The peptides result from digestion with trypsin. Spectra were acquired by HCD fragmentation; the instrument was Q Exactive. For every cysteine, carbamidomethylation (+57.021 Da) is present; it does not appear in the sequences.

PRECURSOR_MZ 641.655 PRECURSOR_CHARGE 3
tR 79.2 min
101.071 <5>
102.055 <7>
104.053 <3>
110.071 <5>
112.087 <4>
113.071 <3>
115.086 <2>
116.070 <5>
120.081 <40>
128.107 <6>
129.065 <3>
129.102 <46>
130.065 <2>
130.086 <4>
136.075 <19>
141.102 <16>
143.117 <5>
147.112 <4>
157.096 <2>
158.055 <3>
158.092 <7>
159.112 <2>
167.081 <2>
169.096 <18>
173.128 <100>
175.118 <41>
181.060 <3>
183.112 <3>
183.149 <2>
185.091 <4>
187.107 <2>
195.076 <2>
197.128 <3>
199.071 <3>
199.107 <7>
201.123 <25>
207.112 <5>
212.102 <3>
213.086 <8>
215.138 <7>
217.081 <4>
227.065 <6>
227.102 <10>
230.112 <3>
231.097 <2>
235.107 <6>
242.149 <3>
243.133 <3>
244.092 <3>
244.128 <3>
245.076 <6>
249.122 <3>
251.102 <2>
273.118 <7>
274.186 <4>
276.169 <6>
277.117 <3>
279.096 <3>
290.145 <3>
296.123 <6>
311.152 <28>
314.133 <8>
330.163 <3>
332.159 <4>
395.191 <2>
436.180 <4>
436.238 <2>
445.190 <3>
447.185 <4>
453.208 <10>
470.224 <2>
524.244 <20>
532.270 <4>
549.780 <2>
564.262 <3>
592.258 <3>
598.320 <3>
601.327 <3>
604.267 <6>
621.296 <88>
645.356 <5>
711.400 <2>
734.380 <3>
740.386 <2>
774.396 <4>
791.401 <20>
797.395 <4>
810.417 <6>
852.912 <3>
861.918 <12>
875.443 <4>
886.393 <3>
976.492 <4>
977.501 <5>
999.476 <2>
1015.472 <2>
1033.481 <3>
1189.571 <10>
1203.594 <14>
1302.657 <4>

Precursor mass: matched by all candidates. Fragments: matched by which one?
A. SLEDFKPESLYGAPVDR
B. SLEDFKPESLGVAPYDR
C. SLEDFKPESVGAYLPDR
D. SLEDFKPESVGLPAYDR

Pick D, SLEDFKPESVGLPAYDR. b and y ions with a match: 11 for A, 15 for B, 14 for C and 19 for D.

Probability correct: 0.99
Assignments: 173.128 a2; 621.296 y5; 129.102 internal VG-CO; 175.118 y1; 120.081 immonium F; 311.152 y5++; 201.123 b2; 791.401 y7; 524.244 y4; 136.075 immonium Y; 169.096 internal PA; 141.102 internal PA-CO; 1203.594 y11; 861.918 y15++; 1189.571 b11; 453.208 y3; 227.102 internal PE; 314.133 internal PES; 273.118 y2-NH3; 102.055 immonium E; 215.138 internal LE-CO; 158.092 y1-NH3; 199.107 internal PE-CO; 227.065 internal ED-H2O; 245.076 internal ED; 276.169 internal FK; 296.123 internal PES-H2O; 235.107 internal AY; 604.267 y5-NH3; 977.501 y9; 207.112 internal AY-CO; 112.087 immonium R-NH3; 1302.657 b12; 332.159 internal PAY; 217.081 internal ES; 447.185 internal PAYD; 436.180 y3-NH3; 797.395 y14++; 199.071 internal ES-H2O; 279.096 internal YD; 445.190 b4; 243.133 internal LE; 852.912 y15-H2O++; 1033.481 b9; 330.163 b3; 734.380 y6; 183.112 b2-H2O; 244.128 internal SVG; 592.258 b5; 564.262 a5; 290.145 y2; 159.112 internal SV-CO; 187.107 internal SV; 470.224 internal PESVG; 157.096 internal VG; 251.102 internal YD-CO; 1015.472 b9-H2O